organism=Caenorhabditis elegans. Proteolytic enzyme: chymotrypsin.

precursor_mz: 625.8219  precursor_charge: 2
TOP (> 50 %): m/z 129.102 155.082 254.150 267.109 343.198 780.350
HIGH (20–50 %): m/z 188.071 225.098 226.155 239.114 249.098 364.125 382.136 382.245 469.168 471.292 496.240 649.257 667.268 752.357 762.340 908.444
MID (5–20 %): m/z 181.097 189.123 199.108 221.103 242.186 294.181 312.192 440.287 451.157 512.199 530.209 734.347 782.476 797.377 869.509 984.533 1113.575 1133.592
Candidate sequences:
#1 HEDSPTIKPGVA: very strong, 99%
Calculated monoisotopic mass: 1249.6303 Da
Precursor error: -0.8 ppm
Intensity explained: 80%
Precursor neutral mass: 1249.629 Da
Fragment annotation: 155.082 -> internal PG | 181.097 -> internal PT-18 | 189.123 -> y2 | 199.108 -> internal PT | 226.155 -> internal KP | 239.114 -> a2 | 242.186 -> internal IK | 249.098 -> b2-18 | 254.150 -> internal PGV | 267.109 -> b2 | 294.181 -> internal PTI-18 | 312.192 -> internal PTI | 343.198 -> y4 | 364.125 -> b3-18 | 382.136 -> b3 | 382.245 -> internal KPGV | 440.287 -> internal PTIK | 451.157 -> b4-18 | 469.168 -> b4 | 471.292 -> y5 | 649.257 -> b6-18 | 667.268 -> b6 | 752.357 -> a7 | 762.340 -> b7-18 | 780.350 -> b7 | 782.476 -> y8 | 869.509 -> y9 | 908.444 -> b8 | 984.533 -> y10 | 1113.575 -> y11